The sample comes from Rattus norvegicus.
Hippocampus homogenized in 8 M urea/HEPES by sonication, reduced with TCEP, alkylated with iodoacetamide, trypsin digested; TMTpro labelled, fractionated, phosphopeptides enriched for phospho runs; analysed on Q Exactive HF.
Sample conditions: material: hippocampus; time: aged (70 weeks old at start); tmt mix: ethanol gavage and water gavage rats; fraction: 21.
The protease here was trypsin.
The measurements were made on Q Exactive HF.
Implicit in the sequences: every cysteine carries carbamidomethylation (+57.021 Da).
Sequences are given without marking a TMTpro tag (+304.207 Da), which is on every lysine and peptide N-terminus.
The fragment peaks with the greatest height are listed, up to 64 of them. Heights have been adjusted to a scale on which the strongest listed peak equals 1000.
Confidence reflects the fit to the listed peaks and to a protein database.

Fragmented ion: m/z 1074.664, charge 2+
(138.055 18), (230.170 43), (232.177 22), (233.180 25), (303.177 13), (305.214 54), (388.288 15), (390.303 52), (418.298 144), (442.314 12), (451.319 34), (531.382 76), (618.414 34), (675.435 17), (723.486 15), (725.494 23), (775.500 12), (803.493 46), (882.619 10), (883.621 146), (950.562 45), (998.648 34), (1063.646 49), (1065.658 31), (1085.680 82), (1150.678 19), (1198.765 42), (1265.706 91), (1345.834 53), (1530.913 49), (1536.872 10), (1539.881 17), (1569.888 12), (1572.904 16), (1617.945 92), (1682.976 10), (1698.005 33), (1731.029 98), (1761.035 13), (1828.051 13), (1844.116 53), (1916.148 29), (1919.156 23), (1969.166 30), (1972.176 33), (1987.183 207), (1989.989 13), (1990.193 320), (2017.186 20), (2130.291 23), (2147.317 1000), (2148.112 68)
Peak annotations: 451.319 -> y1, 883.621 -> y2, 998.648 -> y3, 1085.680 -> y4, 1198.765 -> y5, 1345.834 -> y6, 1530.913 -> y8, 1617.945 -> y9, 1731.029 -> y10, 418.298 -> b1, 531.382 -> b2, 618.414 -> b3, 675.435 -> b4, 803.493 -> b5, 950.562 -> b6, 1063.646 -> b7, 1150.678 -> b8, 1265.706 -> b9, 1698.005 -> b10, 390.303 -> a1, 775.500 -> a5, 1065.658 -> precursor-H2O²⁺, 305.214 -> intact tag
Sequence: IISGQFLSDKK
Est. probability: 0.99
Matched intensity: 39%
Cleavages seen: 10 of 10
Species: Rattus norvegicus
Precursor neutral mass: 2147.313 Da
Order not shown by the fragments: none